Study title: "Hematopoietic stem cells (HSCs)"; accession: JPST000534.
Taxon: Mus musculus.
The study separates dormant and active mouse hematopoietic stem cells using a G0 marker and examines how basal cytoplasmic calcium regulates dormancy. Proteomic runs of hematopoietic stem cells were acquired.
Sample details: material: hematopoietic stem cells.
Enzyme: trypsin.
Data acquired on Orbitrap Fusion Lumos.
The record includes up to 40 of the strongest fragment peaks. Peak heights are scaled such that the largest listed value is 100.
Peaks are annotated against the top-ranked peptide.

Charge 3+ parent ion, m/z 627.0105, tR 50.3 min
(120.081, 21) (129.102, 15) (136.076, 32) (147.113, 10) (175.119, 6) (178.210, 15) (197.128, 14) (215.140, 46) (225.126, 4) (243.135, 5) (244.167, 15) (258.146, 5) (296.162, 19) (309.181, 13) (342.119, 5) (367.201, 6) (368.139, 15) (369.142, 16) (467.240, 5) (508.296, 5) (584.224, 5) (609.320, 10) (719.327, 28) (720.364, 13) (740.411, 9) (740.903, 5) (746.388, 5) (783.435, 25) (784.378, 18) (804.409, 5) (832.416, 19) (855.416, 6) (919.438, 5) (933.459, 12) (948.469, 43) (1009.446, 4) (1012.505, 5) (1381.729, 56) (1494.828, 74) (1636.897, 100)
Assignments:
y1 +K: 147.11
y12: 1381.73
y13 +L: 1494.83
y14 2+ +A: 783.44
y15 +A: 1636.90
b2 +EI: 243.14
y1-H2O: 129.10
y2-H2O: 258.15
b2-H2O: 225.13
b3-H2O: 296.16
b4-H2O: 367.20
b6-H2O: 609.32
a2: 215.14
int(PV): 197.13
Putative peptide: EIAALEGERPLPVEVEK
Probability correct: 90%
Modified residues: none
Formula: C83H139N21O28
Calculated mass: 1878.0098 Da
Error: -0.1 ppm
Matched intensity: 54%
Backbone bonds with an ion: 5 of 16
Taxon: Mus musculus
Order not shown by the fragments: E1-I2, E6-E16